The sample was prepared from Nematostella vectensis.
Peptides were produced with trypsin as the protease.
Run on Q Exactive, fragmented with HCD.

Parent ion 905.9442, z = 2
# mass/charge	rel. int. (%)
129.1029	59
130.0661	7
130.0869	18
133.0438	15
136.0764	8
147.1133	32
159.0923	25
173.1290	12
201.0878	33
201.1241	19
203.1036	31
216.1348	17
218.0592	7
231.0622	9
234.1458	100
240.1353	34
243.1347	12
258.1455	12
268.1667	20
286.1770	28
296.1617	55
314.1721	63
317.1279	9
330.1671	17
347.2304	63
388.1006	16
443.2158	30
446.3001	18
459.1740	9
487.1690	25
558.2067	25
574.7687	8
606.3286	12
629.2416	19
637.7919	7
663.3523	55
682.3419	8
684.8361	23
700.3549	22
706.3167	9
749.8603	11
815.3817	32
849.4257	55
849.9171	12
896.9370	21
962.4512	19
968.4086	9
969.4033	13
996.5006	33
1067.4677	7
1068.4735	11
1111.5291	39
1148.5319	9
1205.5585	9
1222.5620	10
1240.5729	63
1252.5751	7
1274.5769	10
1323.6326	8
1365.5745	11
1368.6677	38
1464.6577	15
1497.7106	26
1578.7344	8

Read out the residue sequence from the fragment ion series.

The precursor sits at m/z 905.9442 with charge 2+, so the neutral mass is 1809.874 Da.

Reading the y ions from the C-terminus, with water plus a proton (19.018) as the start:
y1 147.1133: +128.0955 = K
y2 234.1458: +87.0325 = S
y3 347.2304: +113.0846 = L/I
y4 446.3001: +99.0697 = V
y5 606.3286: +160.0285 = C(+57.02)
y6 663.3523: +57.0237 = G
y7 849.4257: +186.0734 = W
y8 996.5006: +147.0749 = F
y9 1111.5291: +115.0285 = D
y10 1240.5729: +129.0438 = E
y11 1368.6677: +128.0948 = K
y12 1497.7106: +129.0429 = E
From the last y ion up to MH+: 313.17 = a gap, not read here

b ions in order from the N-terminus, measured from a proton (1.007):
b2 201.0878: +200.0805 = tentatively A + E, order unknown
b3 314.1721: +113.0843 = L/I
b4 443.2158: +129.0437 = E
b6 700.3549: +257.1391 = tentatively E + K, or R + T, order unknown
b7 815.3817: +115.0268 = D
b8 962.4512: +147.0695 = F
b9 1148.5319: +186.0807 = W
b10 1205.5585: +57.0266 = G
b11 1365.5745: +160.0160 = C(+57.02)
b12 1464.6577: +99.0832 = V
What remains between the final b ion and the whole peptide (MH+, less water)? 328.21 = a gap, not read here

Sequence with mass gaps: <gap 200.0805>LEKEDFWGC(cam)VLSK. L is written for L/I.

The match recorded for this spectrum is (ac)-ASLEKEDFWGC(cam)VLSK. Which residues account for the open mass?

200.0805 Da is (ac)-AS, whose residues add up to 200.080.
Whole peptide: calculated 1809.861 Da, measured 1809.874.

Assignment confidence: 99%
Ion assignments: y1-H2O 129.1029, y1-NH3 130.0869, immonium C(cam) 133.0438, y1 147.1133, immonium W 159.0923, internal-SL-CO 173.1290, b2 201.0878, internal-SL 201.1241, y2-H2O 216.1348, internal-GC(cam) 218.0592, y2 234.1458, internal-EK-H2O 240.1353, internal-LE 243.1347, internal-EK 258.1455, a3 286.1770, b3-H2O 296.1617, b3 314.1721, internal-GC(cam)V 317.1279, internal-SLE 330.1671, y3 347.2304, b4 443.2158, y4 446.3001, b9 2+ 574.7687, y5 606.3286, y6 663.3523, b6-H2O 682.3419, y11 2+ 684.8361, b6 700.3549, b7 815.3817, y7 849.4257, precursor-H2O 2+ 896.9370, b8 962.4512, y8 996.5006, y9 1111.5291, b9 1148.5319, b10 1205.5585, y10-H2O 1222.5620, y10 1240.5729, b11 1365.5745, y11 1368.6677, b12 1464.6577, y12 1497.7106